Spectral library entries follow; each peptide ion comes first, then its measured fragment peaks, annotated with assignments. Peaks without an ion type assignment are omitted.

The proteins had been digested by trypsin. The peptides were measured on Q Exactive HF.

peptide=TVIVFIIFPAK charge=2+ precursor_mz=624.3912
'173.129' '100.0' <a2>
'201.123' '90.2' <b2>
'120.081' '58.6' <immonium F>
'315.203' '48.0' <y3>
'129.102' '33.0' <y1-H2O>
'835.492' '24.8' <y7>
'688.445' '22.3' <y6>
'314.204' '21.5' <b3>
'213.160' '19.8' <int(VI)>
Certainty: very strong, 99%